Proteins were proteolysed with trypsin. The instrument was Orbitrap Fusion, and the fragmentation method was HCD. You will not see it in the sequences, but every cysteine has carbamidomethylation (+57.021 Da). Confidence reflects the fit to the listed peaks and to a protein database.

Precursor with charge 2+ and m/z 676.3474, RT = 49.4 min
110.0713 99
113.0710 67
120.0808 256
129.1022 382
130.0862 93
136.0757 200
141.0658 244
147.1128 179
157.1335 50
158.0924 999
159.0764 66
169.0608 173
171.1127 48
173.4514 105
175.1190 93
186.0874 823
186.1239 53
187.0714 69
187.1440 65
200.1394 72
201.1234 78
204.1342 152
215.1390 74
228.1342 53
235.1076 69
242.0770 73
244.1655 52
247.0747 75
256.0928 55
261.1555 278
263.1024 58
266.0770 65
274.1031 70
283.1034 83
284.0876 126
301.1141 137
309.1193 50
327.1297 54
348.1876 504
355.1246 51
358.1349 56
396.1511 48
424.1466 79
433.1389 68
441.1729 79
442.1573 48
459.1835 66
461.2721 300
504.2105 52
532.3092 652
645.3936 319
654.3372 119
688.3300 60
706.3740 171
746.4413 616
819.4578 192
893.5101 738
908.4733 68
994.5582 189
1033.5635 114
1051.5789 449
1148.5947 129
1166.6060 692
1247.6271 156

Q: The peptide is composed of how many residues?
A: 14 amino acid residues.

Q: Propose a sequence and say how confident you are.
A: NADGTFTIALSGGK
Confidence: high

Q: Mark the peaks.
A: 120.0808 is Imm-F; 129.1022 is y1-18; 130.0862 is y1-17; 141.0658 is int GT-18; 147.1128 is y1; 158.0924 is a2; 159.0764 is int GT; 169.0608 is b2-17; 186.0874 is b2; 186.1239 is y2-18; 187.0714 is int AD; 187.1440 is int TI-28; 201.1234 is int LS; 204.1342 is y2; 215.1390 is int TI; 256.0928 is int DGT-18; 261.1555 is y3; 274.1031 is int DGT; 283.1034 is b3-18; 284.0876 is b3-17; 301.1141 is b3; 348.1876 is y4; 358.1349 is b4; 441.1729 is b5-18; 442.1573 is b5-17; 459.1835 is b5; 461.2721 is y5; 532.3092 is y6; 645.3936 is y7; 746.4413 is y8; 893.5101 is y9; 994.5582 is y10; 1033.5635 is y11-18; 1051.5789 is y11; 1148.5947 is y12-18; 1166.6060 is y12

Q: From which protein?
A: Thioredoxin reductase (trxB, A0AA86DYC2, Sulfurospirillum multivorans), residues 87 to 100.

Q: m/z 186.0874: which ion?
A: The peak at m/z 186.0874 is assigned to b2, which represents the first 2 residues (NA), charge 1+.

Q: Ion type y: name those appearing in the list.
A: y1, y2, y3, y4, y5, y6, y7, y8, y9, y10, y11 and y12.

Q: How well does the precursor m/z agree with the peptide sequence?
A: Calc. m/z 676.3462, error +1.7 ppm.